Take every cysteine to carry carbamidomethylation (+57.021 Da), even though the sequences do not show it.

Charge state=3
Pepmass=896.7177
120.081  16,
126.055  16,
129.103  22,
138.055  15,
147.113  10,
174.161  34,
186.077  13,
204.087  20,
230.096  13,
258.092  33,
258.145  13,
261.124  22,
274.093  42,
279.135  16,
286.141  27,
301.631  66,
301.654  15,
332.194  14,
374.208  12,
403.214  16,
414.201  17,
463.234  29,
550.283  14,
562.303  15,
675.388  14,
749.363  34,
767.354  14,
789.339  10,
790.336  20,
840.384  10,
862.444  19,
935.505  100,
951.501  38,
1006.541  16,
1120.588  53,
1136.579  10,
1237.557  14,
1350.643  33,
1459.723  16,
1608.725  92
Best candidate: DGLQCTCDEM[+15.9949]NDINAPYLVMGQK - 90%
Molecular formula: C109H174N30O41S4
Calculated monoisotopic mass: 2687.1336 Da
Precursor mass error: -0.9 ppm
Matched intensity: 34%
Backbone bonds with an ion: 10 of 22
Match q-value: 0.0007
Measured neutral mass: 2687.131 Da
Residues whose order the peaks leave open: D1-L3, C5-I13, P16-Y17, G21-Q22
Marked peaks: 129.103 = y1-H2O, 147.113 = y1, 258.145 = a3, 286.141 = b3, 332.194 = y3, 374.208 = internal PYL, 414.201 = b4, 463.234 = y4, 562.303 = y5, 675.388 = y6, 935.505 = y8, 1006.541 = y9, 1120.588 = y10

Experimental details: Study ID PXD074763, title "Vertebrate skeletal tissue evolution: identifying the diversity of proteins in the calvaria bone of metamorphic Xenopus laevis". Taxon: Xenopus laevis. Conditions of this sample: material: calvaria bone (frontoparietal); time: stage NF60 (metamorphic tadpole). Proteins were digested with trypsin. Spectrometer: Q Exactive HF-X. The software merged each recognised isotope cluster into one peak at charge 1.